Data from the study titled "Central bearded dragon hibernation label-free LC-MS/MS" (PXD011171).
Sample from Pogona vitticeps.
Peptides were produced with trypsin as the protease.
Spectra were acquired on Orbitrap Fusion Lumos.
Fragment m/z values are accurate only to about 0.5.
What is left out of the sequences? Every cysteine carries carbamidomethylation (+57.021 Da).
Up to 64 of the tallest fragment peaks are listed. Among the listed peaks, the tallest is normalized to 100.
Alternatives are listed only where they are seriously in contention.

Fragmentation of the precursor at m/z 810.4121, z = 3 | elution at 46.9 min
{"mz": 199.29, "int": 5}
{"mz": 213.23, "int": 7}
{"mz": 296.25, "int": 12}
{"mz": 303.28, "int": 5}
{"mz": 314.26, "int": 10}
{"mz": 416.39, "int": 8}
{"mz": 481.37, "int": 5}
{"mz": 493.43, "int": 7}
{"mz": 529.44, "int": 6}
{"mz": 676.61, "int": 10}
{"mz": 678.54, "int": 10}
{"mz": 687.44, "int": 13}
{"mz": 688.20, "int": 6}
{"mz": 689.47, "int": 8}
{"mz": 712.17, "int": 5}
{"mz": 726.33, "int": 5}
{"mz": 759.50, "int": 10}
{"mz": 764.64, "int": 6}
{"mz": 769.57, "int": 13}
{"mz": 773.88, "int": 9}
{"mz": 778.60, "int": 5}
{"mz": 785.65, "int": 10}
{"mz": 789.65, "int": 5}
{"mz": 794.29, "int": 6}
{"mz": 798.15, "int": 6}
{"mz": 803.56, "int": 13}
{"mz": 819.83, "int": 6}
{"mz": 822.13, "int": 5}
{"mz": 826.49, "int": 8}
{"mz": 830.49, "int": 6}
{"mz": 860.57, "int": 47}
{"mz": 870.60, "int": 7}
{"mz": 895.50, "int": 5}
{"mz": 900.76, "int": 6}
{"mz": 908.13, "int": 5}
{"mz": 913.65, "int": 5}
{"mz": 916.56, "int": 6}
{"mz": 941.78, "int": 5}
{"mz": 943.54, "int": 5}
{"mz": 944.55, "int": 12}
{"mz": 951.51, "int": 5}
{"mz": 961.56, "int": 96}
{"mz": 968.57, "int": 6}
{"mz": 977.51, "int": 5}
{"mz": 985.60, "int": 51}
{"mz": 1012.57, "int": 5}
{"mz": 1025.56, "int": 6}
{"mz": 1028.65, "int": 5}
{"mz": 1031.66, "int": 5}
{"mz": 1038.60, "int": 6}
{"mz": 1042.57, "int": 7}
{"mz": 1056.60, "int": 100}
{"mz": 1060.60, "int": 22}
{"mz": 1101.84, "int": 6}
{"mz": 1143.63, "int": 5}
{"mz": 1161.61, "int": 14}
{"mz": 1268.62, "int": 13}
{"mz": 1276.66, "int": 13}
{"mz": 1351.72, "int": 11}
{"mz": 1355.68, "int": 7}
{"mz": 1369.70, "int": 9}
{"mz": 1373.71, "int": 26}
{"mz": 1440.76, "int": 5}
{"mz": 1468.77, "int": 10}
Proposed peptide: LIQRGSNTDAPDTVTGNCLLQR - 99%
Modified residues: only the fixed ones | Formula: C99H169N33O36S | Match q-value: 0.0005
Peak assignments:
{"mz": 199.29, "int": 5} a2
{"mz": 213.23, "int": 7} ?
{"mz": 296.25, "int": 12} ?
{"mz": 303.28, "int": 5} y2
{"mz": 314.26, "int": 10} ?
{"mz": 416.39, "int": 8} y3
{"mz": 481.37, "int": 5} y8^2+
{"mz": 493.43, "int": 7} ?
{"mz": 529.44, "int": 6} y4
{"mz": 676.61, "int": 10} b13-H2O^2+
{"mz": 678.54, "int": 10} y12-H2O^2+
{"mz": 687.44, "int": 13} y12^2+
{"mz": 688.20, "int": 6} ?
{"mz": 689.47, "int": 8} y5
{"mz": 712.17, "int": 5} ?
{"mz": 726.33, "int": 5} ?
{"mz": 759.50, "int": 10} ?
{"mz": 764.64, "int": 6} ?
{"mz": 769.57, "int": 13} b7
{"mz": 773.88, "int": 9} ?
{"mz": 778.60, "int": 5} ?
{"mz": 785.65, "int": 10} b15^2+
{"mz": 789.65, "int": 5} ?
{"mz": 794.29, "int": 6} ?
{"mz": 798.15, "int": 6} ?
{"mz": 803.56, "int": 13} y6
{"mz": 819.83, "int": 6} ?
{"mz": 822.13, "int": 5} ?
{"mz": 826.49, "int": 8} ?
{"mz": 830.49, "int": 6} ?
{"mz": 860.57, "int": 47} y7
{"mz": 870.60, "int": 7} b8
{"mz": 895.50, "int": 5} ?
{"mz": 900.76, "int": 6} ?
{"mz": 908.13, "int": 5} ?
{"mz": 913.65, "int": 5} ?
{"mz": 916.56, "int": 6} ?
{"mz": 941.78, "int": 5} ?
{"mz": 943.54, "int": 5} y8-H2O
{"mz": 944.55, "int": 12} y8-NH3
{"mz": 951.51, "int": 5} ?
{"mz": 961.56, "int": 96} y8
{"mz": 968.57, "int": 6} b9-NH3
{"mz": 977.51, "int": 5} ?
{"mz": 985.60, "int": 51} b9
{"mz": 1012.57, "int": 5} ?
{"mz": 1025.56, "int": 6} ?
{"mz": 1028.65, "int": 5} ?
{"mz": 1031.66, "int": 5} ?
{"mz": 1038.60, "int": 6} ?
{"mz": 1042.57, "int": 7} y9-H2O
{"mz": 1056.60, "int": 100} b10
{"mz": 1060.60, "int": 22} y9
{"mz": 1101.84, "int": 6} ?
{"mz": 1143.63, "int": 5} y10-H2O
{"mz": 1161.61, "int": 14} y10
{"mz": 1268.62, "int": 13} b12
{"mz": 1276.66, "int": 13} y11
{"mz": 1351.72, "int": 11} b13-H2O
{"mz": 1355.68, "int": 7} y12-H2O
{"mz": 1369.70, "int": 9} b13
{"mz": 1373.71, "int": 26} y12
{"mz": 1440.76, "int": 5} ?
{"mz": 1468.77, "int": 10} b14